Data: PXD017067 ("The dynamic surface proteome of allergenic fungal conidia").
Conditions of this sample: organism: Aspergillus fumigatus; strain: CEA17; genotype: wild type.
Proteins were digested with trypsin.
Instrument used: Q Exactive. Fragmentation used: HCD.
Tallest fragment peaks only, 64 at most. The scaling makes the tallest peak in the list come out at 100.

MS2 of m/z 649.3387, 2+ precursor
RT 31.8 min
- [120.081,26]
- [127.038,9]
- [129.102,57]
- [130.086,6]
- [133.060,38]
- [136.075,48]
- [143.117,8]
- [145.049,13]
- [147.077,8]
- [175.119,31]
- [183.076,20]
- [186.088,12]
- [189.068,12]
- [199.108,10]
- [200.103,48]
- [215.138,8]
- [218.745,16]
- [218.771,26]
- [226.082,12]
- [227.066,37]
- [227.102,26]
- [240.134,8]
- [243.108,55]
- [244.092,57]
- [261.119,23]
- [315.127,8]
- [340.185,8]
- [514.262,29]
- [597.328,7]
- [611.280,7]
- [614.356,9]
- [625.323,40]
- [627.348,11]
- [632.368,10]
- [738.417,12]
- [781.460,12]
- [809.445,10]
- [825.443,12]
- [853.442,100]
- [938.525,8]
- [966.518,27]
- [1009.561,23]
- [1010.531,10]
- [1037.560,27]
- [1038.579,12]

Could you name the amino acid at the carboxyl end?
Residue: asparagine (N).

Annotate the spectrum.
133.060  y1 +N
261.119  y2 +Q
514.262  b4
627.348  b5 +I
853.442  b7 +PE
966.518  b8 +I
1037.560  b9 +A
243.108  y2-H2O
244.092  y2-NH3
315.127  y3-NH3
825.443  a7
938.525  a8
1009.561  a9
340.185  int(IPE)

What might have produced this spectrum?
IDERIPEIAQN
Assignment confidence: confident